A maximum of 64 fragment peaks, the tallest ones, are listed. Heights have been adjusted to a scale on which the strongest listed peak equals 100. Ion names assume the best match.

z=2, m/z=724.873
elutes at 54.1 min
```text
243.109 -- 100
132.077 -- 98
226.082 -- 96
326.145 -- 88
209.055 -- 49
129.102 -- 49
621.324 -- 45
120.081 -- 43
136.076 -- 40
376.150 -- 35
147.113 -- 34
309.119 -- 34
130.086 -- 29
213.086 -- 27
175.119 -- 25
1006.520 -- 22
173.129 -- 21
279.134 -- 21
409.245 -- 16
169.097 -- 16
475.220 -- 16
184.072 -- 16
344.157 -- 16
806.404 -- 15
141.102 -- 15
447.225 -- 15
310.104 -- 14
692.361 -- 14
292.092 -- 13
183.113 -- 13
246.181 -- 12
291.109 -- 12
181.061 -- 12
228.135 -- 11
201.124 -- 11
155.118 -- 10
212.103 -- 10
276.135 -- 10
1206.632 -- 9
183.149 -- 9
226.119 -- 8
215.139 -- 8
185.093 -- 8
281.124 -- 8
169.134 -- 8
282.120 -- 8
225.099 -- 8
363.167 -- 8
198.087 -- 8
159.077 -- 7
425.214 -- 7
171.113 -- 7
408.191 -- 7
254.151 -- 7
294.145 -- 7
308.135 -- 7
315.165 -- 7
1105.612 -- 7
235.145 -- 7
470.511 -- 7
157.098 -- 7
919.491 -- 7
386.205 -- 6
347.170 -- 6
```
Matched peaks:
* 129.102 = y1-H2O
* 130.086 = y1-NH3
* 136.076 = immonium Y
* 141.102 = internal AP-CO
* 147.113 = y1
* 169.097 = internal AP
* 173.129 = internal TV-CO
* 183.113 = internal TV-H2O
* 185.093 = internal PD-CO
* 201.124 = internal TV
* 213.086 = internal PD
* 225.099 = b2-H2O
* 226.082 = b2-NH3
* 228.135 = internal IN
* 243.109 = b2
* 246.181 = y2
* 315.165 = internal SIN
* 326.145 = b3-H2O
* 344.157 = b3
* 376.150 = internal PDY
* 386.205 = internal SINA
* 409.245 = y3
* 425.214 = b4-H2O
* 475.220 = internal PDYV
* 621.324 = y5
* 692.361 = y6
* 806.404 = y7
* 919.491 = y8
* 1006.520 = y9
* 1206.632 = y11
Ranked matches:
* NQTVSINAPDYVK: near certain, 99%
Chemical formula: C63H101N17O22; Intensity explained: 60%; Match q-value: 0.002; Observed mass: 1447.731 Da; Order taken from the database: N1-Q2, P9-D10

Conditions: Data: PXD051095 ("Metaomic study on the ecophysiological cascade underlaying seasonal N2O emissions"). Sample details: organism: wastewater treatment plant microbial community; extract: total protein, tryptic peptides. Digested with trypsin. MS/MS on Q Exactive Plus, fragmentation by HCD.